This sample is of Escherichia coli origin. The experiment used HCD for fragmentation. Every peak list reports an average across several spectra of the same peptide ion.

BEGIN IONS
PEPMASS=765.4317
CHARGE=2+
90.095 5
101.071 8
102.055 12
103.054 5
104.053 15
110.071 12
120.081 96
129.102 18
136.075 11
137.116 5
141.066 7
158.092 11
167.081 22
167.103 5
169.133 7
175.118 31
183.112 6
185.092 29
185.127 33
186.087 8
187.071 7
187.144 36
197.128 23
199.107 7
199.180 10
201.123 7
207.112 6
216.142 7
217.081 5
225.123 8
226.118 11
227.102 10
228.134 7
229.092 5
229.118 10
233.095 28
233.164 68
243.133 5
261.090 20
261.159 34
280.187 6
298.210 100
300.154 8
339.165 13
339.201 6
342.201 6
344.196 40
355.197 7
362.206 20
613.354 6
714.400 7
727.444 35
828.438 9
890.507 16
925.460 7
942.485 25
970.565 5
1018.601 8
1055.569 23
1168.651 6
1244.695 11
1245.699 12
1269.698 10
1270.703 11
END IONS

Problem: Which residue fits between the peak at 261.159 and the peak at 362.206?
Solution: The observed gap, 101.047, agrees with the residue mass of threonine (T), 101.048.

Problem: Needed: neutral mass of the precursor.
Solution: Evaluating 2 × (m/z − 1.00728) gives 1528.849 Da.

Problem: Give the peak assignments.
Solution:
ion	m/z
immonium F	120.081
int LS-H2O	183.112
y1	185.127
int LS	201.123
int IN	228.134
int NN	229.092
int DI	229.118
a2	233.164
b2	261.159
y2	298.210
b3-H2O	344.196
b3	362.206
y5	613.354
y6	714.400
y7	828.438
y8-NH3	925.460
y8	942.485
y9	1055.569
y10	1168.651
y11	1269.698
y11 isotope	1270.703

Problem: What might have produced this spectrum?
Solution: FITIINNTLSDIR(+10.01) (confidence 99%)